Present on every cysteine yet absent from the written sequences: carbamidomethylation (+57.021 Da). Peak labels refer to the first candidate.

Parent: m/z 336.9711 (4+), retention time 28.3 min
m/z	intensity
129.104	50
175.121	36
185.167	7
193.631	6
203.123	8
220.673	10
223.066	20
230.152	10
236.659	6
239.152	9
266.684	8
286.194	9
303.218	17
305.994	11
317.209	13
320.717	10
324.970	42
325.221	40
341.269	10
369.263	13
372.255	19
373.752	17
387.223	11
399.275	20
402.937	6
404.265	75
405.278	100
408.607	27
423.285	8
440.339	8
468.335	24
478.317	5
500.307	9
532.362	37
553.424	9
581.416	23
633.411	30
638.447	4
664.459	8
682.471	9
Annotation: 175.121 y1, 193.631 y3-18^2+, 203.123 a2, 230.152 internal-TK, 266.684 y4^2+, 286.194 y2-17, 303.218 y2, 317.209 y5^2+, 369.263 internal-VRI, 372.255 y9^3+, 373.752 y6^2+, 387.223 b3, 404.265 y3, 405.278 y10^3+, 423.285 y7^2+, 468.335 internal-VRIV, 500.307 b4, 532.362 y4, 633.411 y5
Best candidate: MVRIVLTKTKR
Certainty: high, 99%
Modifications: none; Molecular formula: C59H113N19O14S; Error: +8.7 ppm; Bonds covered: 10 of 10; Source protein: NudC domain-containing protein 2 (NUDCD2, Q8WVJ2); Residues: 84-94; Organism: Homo sapiens

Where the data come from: The sample under study is from Homo sapiens. Proteolysis: trypsin. Fragmented by HCD.